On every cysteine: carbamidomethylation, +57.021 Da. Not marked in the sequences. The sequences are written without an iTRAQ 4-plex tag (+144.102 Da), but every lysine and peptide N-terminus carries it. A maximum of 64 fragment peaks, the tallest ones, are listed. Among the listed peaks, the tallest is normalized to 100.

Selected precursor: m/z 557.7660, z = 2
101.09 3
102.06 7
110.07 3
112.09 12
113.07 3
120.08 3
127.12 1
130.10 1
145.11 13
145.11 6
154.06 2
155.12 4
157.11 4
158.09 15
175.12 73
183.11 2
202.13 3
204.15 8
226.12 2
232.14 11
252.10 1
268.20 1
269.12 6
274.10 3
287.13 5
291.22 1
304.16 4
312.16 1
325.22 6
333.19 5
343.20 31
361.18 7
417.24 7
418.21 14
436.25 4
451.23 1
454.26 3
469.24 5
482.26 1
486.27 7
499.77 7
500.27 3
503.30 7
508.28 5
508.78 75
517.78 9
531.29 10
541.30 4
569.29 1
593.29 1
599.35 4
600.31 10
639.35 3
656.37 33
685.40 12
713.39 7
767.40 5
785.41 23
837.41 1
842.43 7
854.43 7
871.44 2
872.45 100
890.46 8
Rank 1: SEGLS(ph)LER (almost certain)
Modified residues: phosphorylation on S5
Formula: C40[13C]3H76N12[15N]O19P
Matched intensity: 58%
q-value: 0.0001
Species: Mus musculus
Neutral mass: 1113.517 Da
Peak annotations: {"175.12": "y1", "304.16": "y2", "417.24": "y3", "232.14": "b1", "361.18": "b2", "418.21": "b3", "531.29": "b4", "157.11": "y1-H2O", "158.09": "y1-NH3", "287.13": "y2-NH3", "486.27": "y4-H3PO4", "599.35": "y5-H3PO4", "656.37": "y6-H3PO4", "785.41": "y7-H3PO4", "600.31": "b5-H3PO4", "713.39": "b6-H3PO4", "842.43": "b7-H3PO4", "204.15": "a1", "333.19": "a2", "503.30": "a4", "508.78": "prec-H3PO4^2", "102.06": "immonium E", "112.09": "immonium R-NH3", "145.11": "whole tag"}

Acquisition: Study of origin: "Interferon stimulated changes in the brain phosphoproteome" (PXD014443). organism=Mus musculus. Protein digestion was performed with trypsin. MS instrument: Q Exactive.